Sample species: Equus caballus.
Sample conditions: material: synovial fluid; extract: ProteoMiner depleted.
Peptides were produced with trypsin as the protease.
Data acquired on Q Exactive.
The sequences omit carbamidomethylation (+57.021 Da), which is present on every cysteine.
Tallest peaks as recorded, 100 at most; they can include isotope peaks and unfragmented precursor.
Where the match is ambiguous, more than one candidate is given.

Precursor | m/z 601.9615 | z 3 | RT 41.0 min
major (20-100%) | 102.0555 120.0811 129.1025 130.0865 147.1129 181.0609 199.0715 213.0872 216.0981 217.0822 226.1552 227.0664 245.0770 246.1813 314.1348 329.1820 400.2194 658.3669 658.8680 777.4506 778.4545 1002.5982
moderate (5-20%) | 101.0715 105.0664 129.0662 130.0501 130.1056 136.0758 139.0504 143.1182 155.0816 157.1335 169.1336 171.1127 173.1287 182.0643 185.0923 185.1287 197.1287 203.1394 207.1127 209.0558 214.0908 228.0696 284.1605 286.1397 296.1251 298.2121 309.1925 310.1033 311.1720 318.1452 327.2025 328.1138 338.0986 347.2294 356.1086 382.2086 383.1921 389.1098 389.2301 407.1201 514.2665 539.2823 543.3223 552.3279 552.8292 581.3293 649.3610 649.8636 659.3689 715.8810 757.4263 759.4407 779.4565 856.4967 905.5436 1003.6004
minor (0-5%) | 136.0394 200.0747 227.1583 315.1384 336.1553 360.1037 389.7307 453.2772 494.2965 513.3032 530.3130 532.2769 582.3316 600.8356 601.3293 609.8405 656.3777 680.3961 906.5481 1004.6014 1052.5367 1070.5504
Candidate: EDEDPDTPKPVSFTVK (0.99)
Modifications: none; Elemental formula: C79H122N18O30; Theoretical neutral mass: 1802.8574 Da; Mass error: +2.9 ppm; Explained intensity: 57%; Backbone bonds with an ion: 14 of 15; Measured neutral mass: 1802.863 Da
Ion assignments: 102.0555 = a(1); 120.0811 = F immonium; 129.1025 = y(1)-H2O; 130.0865 = y(1)-NH3; 130.1056 = y(1)-H2O isotope; 147.1129 = y(1); 217.0822 = a(2); 227.0664 = b(2)-H2O; 228.0696 = b(2)-H2O isotope; 245.0770 = b(2); 246.1813 = y(2); 284.1605 = int(PVS); 296.1251 = int(PDT-H2O); 309.1925 = int(TPK-H2O); 314.1348 = int(PDT); 315.1384 = int(PDT) isotope; 318.1452 = int(SFT-H2O); 327.2025 = int(TPK); 328.1138 = int(DPD); 336.1553 = int(SFT); 347.2294 = y(3); 356.1086 = b(3)-H2O; 360.1037 = int(DED); 389.2301 = y(7)++; 389.7307 = y(7)++ isotope; 453.2772 = y(8)++; 494.2965 = y(4); 532.2769 = int(PVSFT); 539.2823 = int(PDTPK); 543.3223 = y(10)-H2O++; 552.3279 = y(10)++; 552.8292 = y(10)++ isotope; 581.3293 = y(5); 582.3316 = y(5) isotope; 609.8405 = y(11)++; 649.3610 = y(12)-H2O++; 649.8636 = y(12)-H2O++ isotope; 656.3777 = int(PKPVSF); 658.3669 = y(12)++; 658.8680 = y(12)++ isotope; 659.3689 = y(12)++ 2nd isotope; 680.3961 = y(6); 715.8810 = y(13)++; 759.4407 = y(7)-H2O; 777.4506 = y(7); 778.4545 = y(7) isotope; 779.4565 = y(7) 2nd isotope; 905.5436 = y(8); 906.5481 = y(8) isotope; 1002.5982 = y(9); 1003.6004 = y(9) isotope; 1004.6014 = y(9) 2nd isotope